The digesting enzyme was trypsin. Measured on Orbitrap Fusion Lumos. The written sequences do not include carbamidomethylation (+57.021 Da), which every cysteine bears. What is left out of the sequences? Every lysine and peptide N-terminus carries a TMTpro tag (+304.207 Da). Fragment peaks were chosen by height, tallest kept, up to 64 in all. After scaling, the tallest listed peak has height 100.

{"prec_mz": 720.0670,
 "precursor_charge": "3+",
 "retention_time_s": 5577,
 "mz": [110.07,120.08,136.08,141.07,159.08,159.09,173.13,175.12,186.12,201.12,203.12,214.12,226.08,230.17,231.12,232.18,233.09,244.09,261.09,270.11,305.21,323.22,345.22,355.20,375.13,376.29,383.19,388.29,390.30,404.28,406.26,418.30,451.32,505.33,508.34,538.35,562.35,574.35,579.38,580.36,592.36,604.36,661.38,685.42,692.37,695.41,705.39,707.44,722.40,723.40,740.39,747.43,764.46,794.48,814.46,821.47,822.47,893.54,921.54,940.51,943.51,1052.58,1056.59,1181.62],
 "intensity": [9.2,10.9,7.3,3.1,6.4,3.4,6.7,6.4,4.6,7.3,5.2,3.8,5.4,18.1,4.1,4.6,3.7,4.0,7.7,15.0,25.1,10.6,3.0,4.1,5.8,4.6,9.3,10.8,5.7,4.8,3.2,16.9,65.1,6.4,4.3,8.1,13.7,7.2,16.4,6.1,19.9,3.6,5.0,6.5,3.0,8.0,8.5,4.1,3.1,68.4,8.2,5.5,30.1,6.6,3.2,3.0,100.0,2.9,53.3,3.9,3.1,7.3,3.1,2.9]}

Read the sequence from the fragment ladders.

Precursor at m/z 720.0670 and 3+, hence neutral mass 2157.179 Da.

The y series is read from the C-terminus and starts from water plus a proton (19.018):
y1 451.32: +432.30 = K(+304.21)
y2 579.38: +128.06 = Q
y3 707.44: +128.06 = Q
y4 764.46: +57.02 = G
MH+ exceeds the last y ion by 1393.73, corresponding to an unresolved gap

From a start of one proton (1.007), the b ions read from the N-terminal end:
b1 418.30: +417.29 = L/I with the terminal +304.21
b2 505.33: +87.03 = S
b3 592.36: +87.03 = S
b4 723.40: +131.04 = M
b5 822.47: +99.07 = V
b6 921.54: +99.07 = V
b7 1052.58: +131.04 = M
b8 1181.62: +129.04 = E

Between the cleavages of b 1181.62 and y 764.46, by the precursor mass: 213.11 = a gap that could be G + R, or N + V

Together the steps give LSSMVVME[213.11 Da]GQQK, with each open stretch written as its mass. L stands for leucine or isoleucine, which have the same mass.

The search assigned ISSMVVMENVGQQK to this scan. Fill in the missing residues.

213.11: NV, 213.111 by calculation
Its calculated mass is 2157.178 Da, and the precursor gives 2157.179.

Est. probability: 99%
Explained peaks:
- 451.32: y1
- 579.38: y2
- 707.44: y3
- 764.46: y4
- 418.30: b1
- 505.33: b2
- 592.36: b3
- 723.40: b4
- 822.47: b5
- 921.54: b6
- 1052.58: b7
- 1181.62: b8
- 562.35: y2-NH3
- 747.43: y4-NH3
- 574.35: b3-H2O
- 705.39: b4-H2O
- 390.30: a1
- 695.41: a4
- 794.48: a5
- 893.54: a6
- 186.12: internal-NV-CO
- 203.12: internal-MV-CO
- 214.12: internal-NV
- 226.08: internal-EN-H2O
- 231.12: internal-MV
- 233.09: internal-ME-CO
- 244.09: internal-EN
- 261.09: internal-ME
- 375.13: internal-MEN
- 305.21: cleaved tag